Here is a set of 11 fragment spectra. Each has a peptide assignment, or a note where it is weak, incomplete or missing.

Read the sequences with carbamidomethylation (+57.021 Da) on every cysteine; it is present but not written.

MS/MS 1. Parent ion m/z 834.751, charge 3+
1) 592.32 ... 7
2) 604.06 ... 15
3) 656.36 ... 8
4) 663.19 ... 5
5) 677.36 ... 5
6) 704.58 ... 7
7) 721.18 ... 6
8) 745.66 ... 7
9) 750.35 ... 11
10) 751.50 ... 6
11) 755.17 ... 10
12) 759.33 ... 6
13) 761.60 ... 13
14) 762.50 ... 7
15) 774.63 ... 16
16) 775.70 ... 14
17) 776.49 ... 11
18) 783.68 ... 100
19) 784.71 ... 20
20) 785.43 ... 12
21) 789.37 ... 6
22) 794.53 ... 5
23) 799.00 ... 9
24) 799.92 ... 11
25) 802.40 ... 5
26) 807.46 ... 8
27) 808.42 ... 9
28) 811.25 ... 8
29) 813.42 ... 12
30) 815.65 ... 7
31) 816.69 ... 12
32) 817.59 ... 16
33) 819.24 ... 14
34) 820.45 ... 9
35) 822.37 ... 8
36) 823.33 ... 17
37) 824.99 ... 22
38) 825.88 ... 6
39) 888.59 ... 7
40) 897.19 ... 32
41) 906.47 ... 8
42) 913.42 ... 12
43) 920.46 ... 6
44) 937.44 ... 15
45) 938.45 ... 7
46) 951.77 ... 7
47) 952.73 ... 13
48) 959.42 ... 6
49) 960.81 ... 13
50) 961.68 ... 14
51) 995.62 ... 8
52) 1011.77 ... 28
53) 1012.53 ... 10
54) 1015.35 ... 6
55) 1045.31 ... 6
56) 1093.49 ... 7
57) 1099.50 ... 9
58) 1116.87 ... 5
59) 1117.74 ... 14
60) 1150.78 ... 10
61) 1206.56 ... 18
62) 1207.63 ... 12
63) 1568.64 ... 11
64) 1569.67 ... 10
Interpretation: MADYTQNIGTNSPSAALLHTLQR
Estimated confidence: 0.90
Other possibilities: nothing close
Ion assignments: 783.68 (y15++), 897.19 (y17++), 1011.77 (y19++), 1206.56 (y11+), 774.63 (y15-H2O++), 604.06 (y11++), 937.44 (b8+), 1207.63 (y11+ isotope), 750.35 (y6-NH3+), 755.17 (y14++), 1150.78 (y21++), 938.45 (b8+ isotope), 704.58 (y13++), 920.46 (b8-NH3+), 751.50 (y6-NH3+ isotope)

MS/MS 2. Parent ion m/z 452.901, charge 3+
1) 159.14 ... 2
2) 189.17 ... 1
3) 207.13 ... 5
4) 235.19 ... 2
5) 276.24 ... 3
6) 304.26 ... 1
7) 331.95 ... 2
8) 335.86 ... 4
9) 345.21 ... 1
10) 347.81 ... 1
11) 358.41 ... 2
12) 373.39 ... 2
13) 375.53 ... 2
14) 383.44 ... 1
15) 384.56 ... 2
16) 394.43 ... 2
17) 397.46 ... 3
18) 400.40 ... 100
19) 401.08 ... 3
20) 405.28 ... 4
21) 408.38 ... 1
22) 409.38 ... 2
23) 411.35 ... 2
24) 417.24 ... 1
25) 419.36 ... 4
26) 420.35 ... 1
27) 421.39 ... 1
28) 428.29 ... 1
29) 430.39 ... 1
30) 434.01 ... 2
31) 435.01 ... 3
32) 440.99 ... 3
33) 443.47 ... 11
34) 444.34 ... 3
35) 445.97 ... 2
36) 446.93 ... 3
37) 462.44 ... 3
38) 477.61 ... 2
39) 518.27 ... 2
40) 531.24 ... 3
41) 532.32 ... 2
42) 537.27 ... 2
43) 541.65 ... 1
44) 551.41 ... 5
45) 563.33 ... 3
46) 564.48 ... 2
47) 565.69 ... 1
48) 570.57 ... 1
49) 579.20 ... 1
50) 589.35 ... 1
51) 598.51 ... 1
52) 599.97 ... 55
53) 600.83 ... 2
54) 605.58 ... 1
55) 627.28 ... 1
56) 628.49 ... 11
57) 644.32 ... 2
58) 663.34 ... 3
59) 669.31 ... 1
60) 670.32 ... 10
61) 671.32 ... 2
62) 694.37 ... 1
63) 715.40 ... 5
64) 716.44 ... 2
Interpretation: TGPFIHDAIETR
Estimated confidence: 0.99
Other possibilities: nothing close
Ion assignments: 400.40 (y10+++), 599.97 (y10++), 628.49 (y11++), 551.41 (y9++), 405.28 (y3+), 276.24 (y2+), 159.14 (b2+), 518.27 (y4+)

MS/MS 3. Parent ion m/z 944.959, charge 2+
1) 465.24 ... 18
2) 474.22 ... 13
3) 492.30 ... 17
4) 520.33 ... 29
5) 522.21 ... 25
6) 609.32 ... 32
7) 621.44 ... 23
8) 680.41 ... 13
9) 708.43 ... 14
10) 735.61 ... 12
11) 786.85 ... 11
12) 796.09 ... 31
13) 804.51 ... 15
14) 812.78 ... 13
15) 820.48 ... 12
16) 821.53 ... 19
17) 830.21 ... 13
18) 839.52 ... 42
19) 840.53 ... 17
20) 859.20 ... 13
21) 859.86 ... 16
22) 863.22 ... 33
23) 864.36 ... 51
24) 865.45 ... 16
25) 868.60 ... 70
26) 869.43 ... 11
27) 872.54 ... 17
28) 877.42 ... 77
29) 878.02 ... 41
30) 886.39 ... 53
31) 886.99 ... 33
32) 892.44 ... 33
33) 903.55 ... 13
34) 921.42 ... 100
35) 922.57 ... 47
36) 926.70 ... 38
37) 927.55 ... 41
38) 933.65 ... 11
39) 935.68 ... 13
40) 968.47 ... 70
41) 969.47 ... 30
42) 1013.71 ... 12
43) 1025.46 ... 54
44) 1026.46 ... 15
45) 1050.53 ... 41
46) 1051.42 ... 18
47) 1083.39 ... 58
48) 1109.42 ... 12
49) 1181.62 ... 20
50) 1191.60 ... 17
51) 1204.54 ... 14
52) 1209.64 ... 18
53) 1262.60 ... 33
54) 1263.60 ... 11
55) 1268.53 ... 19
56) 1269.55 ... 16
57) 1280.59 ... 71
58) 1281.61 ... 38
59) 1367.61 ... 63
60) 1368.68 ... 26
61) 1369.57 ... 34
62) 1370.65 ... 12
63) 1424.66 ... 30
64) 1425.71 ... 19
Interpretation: LGHVITSMEGPSASGPSYV
Estimated confidence: 0.99
Other possibilities: nothing close
Ion assignments: 921.42 (y10+), 1280.59 (b13+), 968.47 (b9+), 1367.61 (b14+), 1025.46 (b10+), 886.39 (b18++), 864.36 (y9+), 922.57 (y10+ isotope), 839.52 (b8+), 1050.53 (y11+), 1281.61 (b13+ isotope), 1369.57 (y14+), 1262.60 (b13-H2O+), 609.32 (y6+), 1424.66 (b15+), 969.47 (b9+ isotope), 520.33 (b5+), 1368.68 (b14+ isotope), 522.21 (y5+), 621.44 (b6+), 1181.62 (y12+ or a12+), 1268.53 (y13+), 1425.71 (b15+ isotope), 1051.42 (y11+ isotope), 1209.64 (b12+), 465.24 (y4+), 492.30 (a5+), 840.53 (b8+ isotope), 1191.60 (b12-H2O+), 1269.55 (y13+ isotope), 859.86 (y17++), 865.45 (y9+ isotope), 1026.46 (b10+ isotope), 708.43 (b7+), 680.41 (a7+ or y7+), 1370.65 (y14+ isotope), 1263.60 (b13-H2O+ isotope)

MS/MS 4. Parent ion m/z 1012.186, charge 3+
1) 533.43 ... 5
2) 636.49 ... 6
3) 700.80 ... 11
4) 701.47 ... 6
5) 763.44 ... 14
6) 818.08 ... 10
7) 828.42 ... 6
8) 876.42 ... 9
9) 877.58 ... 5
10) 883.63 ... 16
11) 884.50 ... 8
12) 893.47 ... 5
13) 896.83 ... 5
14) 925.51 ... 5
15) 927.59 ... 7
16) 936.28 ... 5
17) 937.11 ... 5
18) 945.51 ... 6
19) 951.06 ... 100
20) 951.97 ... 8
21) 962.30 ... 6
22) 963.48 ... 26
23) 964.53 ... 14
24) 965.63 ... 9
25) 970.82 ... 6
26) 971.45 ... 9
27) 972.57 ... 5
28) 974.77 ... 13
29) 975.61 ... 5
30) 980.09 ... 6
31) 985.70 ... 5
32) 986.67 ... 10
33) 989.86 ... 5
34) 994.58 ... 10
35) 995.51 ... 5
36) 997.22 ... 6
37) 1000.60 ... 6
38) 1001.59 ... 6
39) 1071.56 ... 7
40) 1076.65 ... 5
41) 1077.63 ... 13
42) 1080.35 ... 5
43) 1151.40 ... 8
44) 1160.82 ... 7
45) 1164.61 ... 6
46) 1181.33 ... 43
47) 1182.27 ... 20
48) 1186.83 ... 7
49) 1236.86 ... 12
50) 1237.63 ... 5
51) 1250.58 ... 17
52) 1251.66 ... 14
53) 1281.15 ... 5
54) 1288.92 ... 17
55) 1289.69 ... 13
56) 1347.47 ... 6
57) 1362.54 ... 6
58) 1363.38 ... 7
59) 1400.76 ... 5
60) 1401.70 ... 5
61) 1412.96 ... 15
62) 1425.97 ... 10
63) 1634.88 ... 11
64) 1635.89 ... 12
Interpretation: IPTFSQPSIYHEPSSISSISLTESALSR
Estimated confidence: 0.99
Other possibilities: nothing close
Ion assignments: 951.06 (y18++), 1181.33 (y22++), 963.48 (y9+), 1288.92 (y24++), 1250.58 (y12+), 1412.96 (y26++), 964.53 (y9+ isotope), 763.44 (y7+), 974.77 (y27+++), 1635.89 (y16+ isotope), 1634.88 (y16+), 700.80 (b12++), 818.08 (y16++), 876.42 (y8+), 971.45 (b9+), 945.51 (y9-H2O+), 980.09 (b18++), 1400.76 (b12+), 1401.70 (b12+ isotope), 877.58 (y8+ isotope), 972.57 (b9+ isotope), 1076.65 (y10+)

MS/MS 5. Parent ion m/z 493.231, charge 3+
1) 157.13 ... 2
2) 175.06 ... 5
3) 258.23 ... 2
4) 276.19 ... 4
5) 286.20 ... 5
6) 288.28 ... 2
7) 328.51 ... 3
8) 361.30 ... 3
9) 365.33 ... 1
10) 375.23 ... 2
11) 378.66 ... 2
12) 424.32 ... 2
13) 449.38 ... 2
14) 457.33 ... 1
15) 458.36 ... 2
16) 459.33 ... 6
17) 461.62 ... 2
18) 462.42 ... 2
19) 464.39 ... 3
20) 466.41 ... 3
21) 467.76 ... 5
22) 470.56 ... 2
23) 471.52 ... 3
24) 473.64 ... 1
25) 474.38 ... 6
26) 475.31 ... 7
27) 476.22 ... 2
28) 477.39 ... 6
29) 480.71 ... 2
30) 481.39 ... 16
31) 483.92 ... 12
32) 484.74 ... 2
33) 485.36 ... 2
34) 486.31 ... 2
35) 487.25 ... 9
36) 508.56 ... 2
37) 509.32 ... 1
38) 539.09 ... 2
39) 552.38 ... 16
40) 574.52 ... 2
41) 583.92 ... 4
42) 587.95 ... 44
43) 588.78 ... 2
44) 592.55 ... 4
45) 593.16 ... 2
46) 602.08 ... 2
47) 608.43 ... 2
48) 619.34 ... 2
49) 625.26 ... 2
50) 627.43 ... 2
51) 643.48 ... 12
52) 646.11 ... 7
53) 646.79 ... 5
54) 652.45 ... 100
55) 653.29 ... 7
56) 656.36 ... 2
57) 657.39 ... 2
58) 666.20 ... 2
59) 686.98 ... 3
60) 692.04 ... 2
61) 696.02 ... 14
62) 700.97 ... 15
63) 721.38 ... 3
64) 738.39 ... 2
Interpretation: SSEASVFDHLEEK
Estimated confidence: 0.99
Other possibilities: nothing close
Ion assignments: 652.45 (y11++), 587.95 (y10++), 552.38 (y9++), 696.02 (y12++), 643.48 (y11-H2O++), 487.25 (precursor-H2O+++), 459.33 (y7++), 175.06 (b2+), 480.71 (b9++)

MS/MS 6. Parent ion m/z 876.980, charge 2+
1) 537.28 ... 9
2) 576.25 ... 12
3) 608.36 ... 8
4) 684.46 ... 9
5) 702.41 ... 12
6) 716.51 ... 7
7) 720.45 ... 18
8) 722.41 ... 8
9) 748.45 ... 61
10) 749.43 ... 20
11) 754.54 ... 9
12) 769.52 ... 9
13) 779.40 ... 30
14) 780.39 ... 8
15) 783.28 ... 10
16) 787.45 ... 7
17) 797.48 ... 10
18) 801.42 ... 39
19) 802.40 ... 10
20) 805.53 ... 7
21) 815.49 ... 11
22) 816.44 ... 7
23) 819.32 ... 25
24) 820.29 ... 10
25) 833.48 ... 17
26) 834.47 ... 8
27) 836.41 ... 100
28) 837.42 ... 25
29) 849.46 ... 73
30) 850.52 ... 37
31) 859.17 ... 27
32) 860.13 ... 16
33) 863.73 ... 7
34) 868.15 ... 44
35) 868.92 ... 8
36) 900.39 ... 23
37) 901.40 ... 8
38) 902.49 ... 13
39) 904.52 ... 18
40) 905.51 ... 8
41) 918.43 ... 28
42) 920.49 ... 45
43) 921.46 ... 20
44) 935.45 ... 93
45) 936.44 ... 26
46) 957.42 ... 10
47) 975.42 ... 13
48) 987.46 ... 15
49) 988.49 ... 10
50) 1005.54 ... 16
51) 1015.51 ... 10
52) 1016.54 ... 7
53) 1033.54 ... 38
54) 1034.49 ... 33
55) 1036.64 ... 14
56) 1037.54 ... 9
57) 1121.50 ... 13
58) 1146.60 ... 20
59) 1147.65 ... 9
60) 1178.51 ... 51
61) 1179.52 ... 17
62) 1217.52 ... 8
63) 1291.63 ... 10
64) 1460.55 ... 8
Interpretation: VVSTGYILATPFTANAK
Estimated confidence: 0.90
Other possibilities: nothing close
Ion assignments: 849.46 (y8+), 748.45 (y7+), 920.49 (y9+), 868.15 (precursor-H2O++), 1033.54 (y10+), 850.52 (y8+ isotope), 1146.60 (y11+), 749.43 (y7+ isotope), 921.46 (y9+ isotope), 904.52 (b9+), 720.45 (b7+), 833.48 (b8+), 1005.54 (b10+), 987.46 (b10-H2O+), 902.49 (y9-H2O+), 702.41 (b7-H2O+), 815.49 (b8-H2O+), 988.49 (b10-H2O+ isotope), 1147.65 (y11+ isotope), 905.51 (b9+ isotope), 834.47 (b8+ isotope), 816.44 (b8-H2O+ isotope), 805.53 (a8+)

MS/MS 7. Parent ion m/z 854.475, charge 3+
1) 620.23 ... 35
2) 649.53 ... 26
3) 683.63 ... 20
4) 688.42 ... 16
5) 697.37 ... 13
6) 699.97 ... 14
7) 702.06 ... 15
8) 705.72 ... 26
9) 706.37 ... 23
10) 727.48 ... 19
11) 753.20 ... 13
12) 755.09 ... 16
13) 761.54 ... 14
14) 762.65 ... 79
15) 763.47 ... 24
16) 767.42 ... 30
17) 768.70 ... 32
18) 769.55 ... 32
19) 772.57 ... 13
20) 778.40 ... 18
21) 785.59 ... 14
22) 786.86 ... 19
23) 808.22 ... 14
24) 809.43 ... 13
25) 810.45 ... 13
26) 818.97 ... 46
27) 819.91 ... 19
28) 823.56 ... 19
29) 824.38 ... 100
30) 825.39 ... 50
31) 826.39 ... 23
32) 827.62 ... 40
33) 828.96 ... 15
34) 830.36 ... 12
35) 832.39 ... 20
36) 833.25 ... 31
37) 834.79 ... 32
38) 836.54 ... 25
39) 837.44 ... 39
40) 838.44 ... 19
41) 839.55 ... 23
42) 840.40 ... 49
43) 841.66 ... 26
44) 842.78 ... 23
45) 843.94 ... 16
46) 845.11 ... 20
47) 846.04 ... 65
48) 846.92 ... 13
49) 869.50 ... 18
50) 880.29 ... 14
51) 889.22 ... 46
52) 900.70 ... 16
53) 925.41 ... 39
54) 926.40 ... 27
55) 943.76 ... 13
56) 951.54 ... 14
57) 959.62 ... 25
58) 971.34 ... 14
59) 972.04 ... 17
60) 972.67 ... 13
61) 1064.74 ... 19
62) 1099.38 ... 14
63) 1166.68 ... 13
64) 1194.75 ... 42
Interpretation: VLWWSIAQTVILLITGFWQMR
Estimated confidence: 0.90
Other possibilities: nothing close
Ion assignments: 824.38 (y6+), 762.65 (b13++), 825.39 (y6+ isotope), 889.22 (y15++), 818.97 (b14++), 925.41 (y7+), 620.23 (y4+), 767.42 (y5+ or b6-H2O+), 926.40 (y7+ isotope), 649.53 (b11++), 1064.74 (b18++), 869.50 (b15++)

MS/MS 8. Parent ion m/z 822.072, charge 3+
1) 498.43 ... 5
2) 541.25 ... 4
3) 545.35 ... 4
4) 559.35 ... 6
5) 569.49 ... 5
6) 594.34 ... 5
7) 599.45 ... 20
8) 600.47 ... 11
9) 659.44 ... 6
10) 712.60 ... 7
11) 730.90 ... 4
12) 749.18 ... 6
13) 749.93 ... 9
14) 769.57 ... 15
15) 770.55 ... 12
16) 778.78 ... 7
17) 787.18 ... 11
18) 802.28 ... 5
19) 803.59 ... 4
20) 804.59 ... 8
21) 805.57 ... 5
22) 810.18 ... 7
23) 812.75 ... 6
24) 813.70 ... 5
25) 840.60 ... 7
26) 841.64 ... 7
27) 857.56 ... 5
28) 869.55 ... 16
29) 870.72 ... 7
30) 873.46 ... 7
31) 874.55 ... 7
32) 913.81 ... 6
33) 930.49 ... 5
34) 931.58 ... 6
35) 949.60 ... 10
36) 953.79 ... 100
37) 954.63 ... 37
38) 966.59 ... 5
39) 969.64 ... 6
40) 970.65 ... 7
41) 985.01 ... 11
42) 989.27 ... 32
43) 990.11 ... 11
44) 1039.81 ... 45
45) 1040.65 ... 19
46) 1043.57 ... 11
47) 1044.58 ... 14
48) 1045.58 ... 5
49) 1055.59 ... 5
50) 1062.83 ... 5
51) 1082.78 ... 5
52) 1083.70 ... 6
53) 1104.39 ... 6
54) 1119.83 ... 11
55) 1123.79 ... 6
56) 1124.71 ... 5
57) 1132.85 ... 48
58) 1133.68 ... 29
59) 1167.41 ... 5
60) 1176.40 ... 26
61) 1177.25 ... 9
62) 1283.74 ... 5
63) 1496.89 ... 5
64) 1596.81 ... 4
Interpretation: ISGETAPLDIDWLYEHYGSAVK
Estimated confidence: 0.90
Other possibilities: nothing close
Ion assignments: 953.79 (y16++), 1132.85 (y20++), 1039.81 (y18++), 989.27 (y17++), 1176.40 (y21++), 769.57 (b8+), 873.46 (y8-NH3+), 559.35 (b6+), 541.25 (b6-H2O+)

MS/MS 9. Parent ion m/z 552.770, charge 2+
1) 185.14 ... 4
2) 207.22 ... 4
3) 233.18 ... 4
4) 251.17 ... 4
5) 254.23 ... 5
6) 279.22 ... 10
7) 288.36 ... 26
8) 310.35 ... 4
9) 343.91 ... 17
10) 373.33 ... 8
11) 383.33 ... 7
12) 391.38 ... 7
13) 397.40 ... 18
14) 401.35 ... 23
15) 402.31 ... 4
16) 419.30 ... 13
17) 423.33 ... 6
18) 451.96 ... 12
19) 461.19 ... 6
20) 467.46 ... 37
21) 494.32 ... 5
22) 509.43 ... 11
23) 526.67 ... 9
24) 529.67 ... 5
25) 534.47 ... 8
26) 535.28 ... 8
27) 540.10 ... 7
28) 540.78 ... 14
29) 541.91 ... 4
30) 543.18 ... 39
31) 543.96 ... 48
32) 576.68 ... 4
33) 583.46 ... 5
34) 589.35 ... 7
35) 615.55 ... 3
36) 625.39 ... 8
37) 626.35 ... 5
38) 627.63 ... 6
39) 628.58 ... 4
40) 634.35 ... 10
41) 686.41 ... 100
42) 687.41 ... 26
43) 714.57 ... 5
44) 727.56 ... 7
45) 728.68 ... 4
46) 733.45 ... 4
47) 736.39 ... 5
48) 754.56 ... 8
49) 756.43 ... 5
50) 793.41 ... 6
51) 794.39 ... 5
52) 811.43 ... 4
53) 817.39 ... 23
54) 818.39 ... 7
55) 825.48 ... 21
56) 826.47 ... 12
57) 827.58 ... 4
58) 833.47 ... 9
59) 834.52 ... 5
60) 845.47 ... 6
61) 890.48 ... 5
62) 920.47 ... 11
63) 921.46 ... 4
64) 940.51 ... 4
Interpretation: SPSFPGEDLR
Estimated confidence: 0.99
Other possibilities: nothing close
Ion assignments: 686.41 (y6+), 543.96 (precursor-H2O++), 288.36 (y2+), 687.41 (y6+ isotope), 401.35 (b4-H2O+), 817.39 (b8+), 343.91 (y6++), 419.30 (b4+), 451.96 (y8-H2O++), 509.43 (y9++), 920.47 (y8+), 833.47 (y7+), 589.35 (y5+), 818.39 (b8+ isotope), 254.23 (b3-H2O+), 834.52 (y7+ isotope), 185.14 (b2+), 402.31 (b4-H2O+ isotope), 921.46 (y8+ isotope)

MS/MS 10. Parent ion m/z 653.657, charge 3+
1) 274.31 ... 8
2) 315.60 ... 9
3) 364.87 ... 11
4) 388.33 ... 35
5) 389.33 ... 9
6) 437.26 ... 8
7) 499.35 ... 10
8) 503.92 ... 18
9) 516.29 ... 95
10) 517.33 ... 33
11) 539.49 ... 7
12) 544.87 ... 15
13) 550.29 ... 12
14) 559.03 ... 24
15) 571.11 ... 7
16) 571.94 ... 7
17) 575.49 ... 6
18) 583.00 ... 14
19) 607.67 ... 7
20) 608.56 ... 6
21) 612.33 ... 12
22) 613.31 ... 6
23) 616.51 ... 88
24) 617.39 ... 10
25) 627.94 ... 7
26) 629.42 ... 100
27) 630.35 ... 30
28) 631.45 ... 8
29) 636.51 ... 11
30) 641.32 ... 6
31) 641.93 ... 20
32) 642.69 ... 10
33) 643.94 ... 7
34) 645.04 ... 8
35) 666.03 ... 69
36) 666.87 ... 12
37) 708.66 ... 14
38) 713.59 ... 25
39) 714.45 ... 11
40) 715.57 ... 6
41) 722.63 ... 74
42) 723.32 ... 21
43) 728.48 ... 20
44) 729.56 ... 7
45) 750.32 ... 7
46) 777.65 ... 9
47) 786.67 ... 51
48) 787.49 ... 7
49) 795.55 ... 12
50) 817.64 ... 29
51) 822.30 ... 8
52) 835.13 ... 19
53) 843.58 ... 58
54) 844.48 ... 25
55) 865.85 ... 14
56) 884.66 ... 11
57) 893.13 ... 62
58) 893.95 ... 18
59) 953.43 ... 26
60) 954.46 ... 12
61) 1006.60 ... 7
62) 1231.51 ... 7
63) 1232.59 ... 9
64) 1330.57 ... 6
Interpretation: DLSDHNISAYDVLQNVR
Estimated confidence: 0.99
Other possibilities: nothing close
Ion assignments: 629.42 (y5+), 516.29 (y4+), 616.51 (b11++), 722.63 (b13++), 666.03 (b12++), 893.13 (b16++), 843.58 (y7+ or b15++), 786.67 (b14++), 388.33 (y3+), 517.33 (y4+ isotope), 630.35 (y5+ isotope), 953.43 (b9+), 713.59 (b13-H2O++), 559.03 (b10++), 728.48 (y6+), 503.92 (y8++), 865.85 (y15++), 583.00 (y10++), 954.46 (b9+ isotope), 612.33 (y5-NH3+), 795.55 (b7+), 364.87 (y6++), 499.35 (y4-NH3+), 389.33 (y3+ isotope), 822.30 (y14++), 274.31 (y2+), 729.56 (y6+ isotope), 539.49 (y9++), 1231.51 (b11+), 1006.60 (y8+), 1330.57 (b12+), 613.31 (y5-NH3+ isotope)

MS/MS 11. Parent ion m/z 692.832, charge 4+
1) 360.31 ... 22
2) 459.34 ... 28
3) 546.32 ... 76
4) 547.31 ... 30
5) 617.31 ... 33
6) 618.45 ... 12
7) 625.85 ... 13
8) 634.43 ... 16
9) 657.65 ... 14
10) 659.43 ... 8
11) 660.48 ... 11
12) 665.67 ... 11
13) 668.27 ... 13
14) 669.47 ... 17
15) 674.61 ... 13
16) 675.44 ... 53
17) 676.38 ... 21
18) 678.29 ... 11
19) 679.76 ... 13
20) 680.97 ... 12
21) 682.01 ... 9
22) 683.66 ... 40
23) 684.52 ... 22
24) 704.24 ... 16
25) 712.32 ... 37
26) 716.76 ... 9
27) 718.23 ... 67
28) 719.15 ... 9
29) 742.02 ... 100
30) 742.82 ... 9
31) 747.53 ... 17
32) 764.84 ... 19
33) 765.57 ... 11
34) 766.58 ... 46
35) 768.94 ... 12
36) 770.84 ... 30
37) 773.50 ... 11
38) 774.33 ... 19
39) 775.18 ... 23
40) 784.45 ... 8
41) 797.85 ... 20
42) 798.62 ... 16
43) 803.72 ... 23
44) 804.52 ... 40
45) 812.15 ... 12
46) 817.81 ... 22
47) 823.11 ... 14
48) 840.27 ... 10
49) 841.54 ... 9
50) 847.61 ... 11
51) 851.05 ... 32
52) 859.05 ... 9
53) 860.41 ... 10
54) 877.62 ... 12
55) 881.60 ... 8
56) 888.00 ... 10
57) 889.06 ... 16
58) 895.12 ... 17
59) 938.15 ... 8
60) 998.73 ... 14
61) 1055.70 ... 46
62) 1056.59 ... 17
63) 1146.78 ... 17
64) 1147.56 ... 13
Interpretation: AFVEGLPEGLQHECGEGGQNLSVGQR
Estimated confidence: 0.45
Other possibilities: AFVEGLPEGIQHECGEGGQNLSVGQR [0.45]
These differ only by I and L, which have the same mass.
Ion assignments, taking the likeliest candidate: 546.32 (y5+), 718.23 (y20+++), 1055.70 (b20++), 617.31 (b6+), 851.05 (y24+++), 547.31 (y5+ isotope), 459.34 (y4+), 360.31 (y3+), 998.73 (b19++), 877.62 (b16++), 618.45 (b6+ isotope), 773.50 (y7+), 784.45 (b14++), 659.43 (y6+)

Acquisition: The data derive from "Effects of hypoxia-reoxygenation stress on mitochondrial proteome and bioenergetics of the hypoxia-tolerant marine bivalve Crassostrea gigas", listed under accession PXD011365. Taxon: Magallana gigas. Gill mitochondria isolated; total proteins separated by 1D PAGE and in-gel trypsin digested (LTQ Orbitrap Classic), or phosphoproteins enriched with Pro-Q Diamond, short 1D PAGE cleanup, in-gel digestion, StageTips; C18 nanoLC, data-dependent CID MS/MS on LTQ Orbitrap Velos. Peptides were produced with trypsin as the protease. Fragment masses are of low resolution, good to about 0.5 m/z.